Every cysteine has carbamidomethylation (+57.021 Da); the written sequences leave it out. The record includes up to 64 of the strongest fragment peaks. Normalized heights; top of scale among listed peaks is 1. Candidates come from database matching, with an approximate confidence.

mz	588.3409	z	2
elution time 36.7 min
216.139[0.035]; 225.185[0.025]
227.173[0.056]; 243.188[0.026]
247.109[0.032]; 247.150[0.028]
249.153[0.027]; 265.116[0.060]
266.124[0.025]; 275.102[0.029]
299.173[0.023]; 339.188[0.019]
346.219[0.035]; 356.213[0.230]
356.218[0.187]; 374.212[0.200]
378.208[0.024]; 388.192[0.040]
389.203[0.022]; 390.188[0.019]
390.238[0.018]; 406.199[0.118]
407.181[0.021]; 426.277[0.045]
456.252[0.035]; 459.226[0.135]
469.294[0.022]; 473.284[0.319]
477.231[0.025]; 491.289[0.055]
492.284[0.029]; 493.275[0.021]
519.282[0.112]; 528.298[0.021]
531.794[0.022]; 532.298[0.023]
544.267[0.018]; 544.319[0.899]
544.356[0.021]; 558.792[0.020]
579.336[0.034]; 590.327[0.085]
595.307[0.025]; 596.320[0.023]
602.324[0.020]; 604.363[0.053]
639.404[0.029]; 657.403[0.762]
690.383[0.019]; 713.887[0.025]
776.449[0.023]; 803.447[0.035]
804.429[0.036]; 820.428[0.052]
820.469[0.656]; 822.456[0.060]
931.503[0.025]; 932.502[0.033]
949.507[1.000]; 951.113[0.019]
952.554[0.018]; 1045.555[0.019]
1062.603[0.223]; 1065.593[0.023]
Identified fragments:
949.507: y8
544.319: y5
657.403: y6
820.469: y7
473.284: y4
1062.603: y9
374.212: y3
356.218: b3
406.199: internal-LEY
519.282: b4
227.173: b2
491.289: a4
456.252: y4-NH3
803.447: y7-NH3
579.336: parent-H2O^2
932.502: y8-NH3
477.231: internal-EYLA
931.503: y8-H2O
299.173: internal-AVQ
532.298: y9^2 M+1
531.794: y9^2
1045.555: y9-NH3
Best candidate: ILEYLAVQAR, probability 99%
Theoretical neutral mass: 1174.6710 Da
Bond coverage: 7 of 9
Source protein: Lon protease (lon, B8GX12)
Protein's organism: Caulobacter vibrioides
Observed mass: 1174.667 Da

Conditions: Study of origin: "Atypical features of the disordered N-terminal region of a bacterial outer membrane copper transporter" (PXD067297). Organism of origin: Caulobacter vibrioides NA1000. Sample conditions: strain: NA1000; medium: PYE. Digestion enzyme: trypsin. MS used: timsTOF Pro.